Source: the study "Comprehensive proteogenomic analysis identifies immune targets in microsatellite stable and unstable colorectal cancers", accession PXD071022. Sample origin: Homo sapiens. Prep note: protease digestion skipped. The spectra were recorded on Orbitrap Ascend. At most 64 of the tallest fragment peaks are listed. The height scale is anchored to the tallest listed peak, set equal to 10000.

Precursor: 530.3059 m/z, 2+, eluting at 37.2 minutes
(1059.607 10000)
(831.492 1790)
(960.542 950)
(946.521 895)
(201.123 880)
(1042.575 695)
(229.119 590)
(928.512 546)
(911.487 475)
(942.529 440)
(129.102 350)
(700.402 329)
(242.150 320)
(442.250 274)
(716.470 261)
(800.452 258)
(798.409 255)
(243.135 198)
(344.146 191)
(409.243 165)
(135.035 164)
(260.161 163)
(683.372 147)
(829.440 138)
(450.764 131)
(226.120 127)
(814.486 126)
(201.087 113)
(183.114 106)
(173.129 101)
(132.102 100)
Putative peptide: VEDKKSIQL (prob. 0.99)
Chemical formula: C46H82N12O16
Precursor mass error: +0.1 ppm
Bond coverage: 5 of 8
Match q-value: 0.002
Taxon: Homo sapiens
Peak identities:
132.102  y1
260.161  y2
716.470  y6
831.492  y7
960.542  y8
229.119  b2
344.146  b3
800.452  b7
928.512  b8
242.150  y2-H2O
243.135  y2-NH3
942.529  y8-H2O
911.487  b8-NH3
201.123  a2
1059.607  precursor